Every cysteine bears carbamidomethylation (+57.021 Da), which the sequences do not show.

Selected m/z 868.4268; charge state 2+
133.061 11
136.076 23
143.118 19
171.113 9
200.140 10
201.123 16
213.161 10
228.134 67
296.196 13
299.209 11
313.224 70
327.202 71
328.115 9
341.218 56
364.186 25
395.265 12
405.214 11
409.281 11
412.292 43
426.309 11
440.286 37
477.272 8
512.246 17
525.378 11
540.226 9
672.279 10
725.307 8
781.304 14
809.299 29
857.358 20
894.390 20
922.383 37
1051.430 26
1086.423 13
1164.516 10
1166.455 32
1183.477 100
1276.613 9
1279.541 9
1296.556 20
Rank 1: LGGIVLPNDGQCHLEN - near certain
Molecular formula: C73H118N22O25S | Theoretical neutral mass: 1734.8359 Da | Source protein: Integrin beta-1 (ITGB1, P05556) | Protein positions: 290-305 | Species: Homo sapiens | Precursor neutral mass: 1734.839 Da | Residues whose order the peaks leave open: L1-G2, N8-D9, G10-Q11, H13-E15
Fragment ions:
1183.477 → y10
327.202 → int GGIV
313.224 → a4
228.134 → b3
341.218 → b4
412.292 → a5
440.286 → b5
1166.455 → y10-NH3
1296.556 → y11
857.358 → y7
143.118 → a2
512.246 → y4
1086.423 → y9
133.061 → y1
672.279 → y5
200.140 → a3
213.161 → int IV
171.113 → b2
1279.541 → y11-NH3
540.226 → int CHLE

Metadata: Organism(s): Homo sapiens. Experimental condition: clinical group: histologically normal; time: adult; material: colon; extract: basic reversed-phase peptide fractionation; method: basic reversed-phase fractionation, LTQ Orbitrap Elite; fraction: 13. Fragmented by HCD.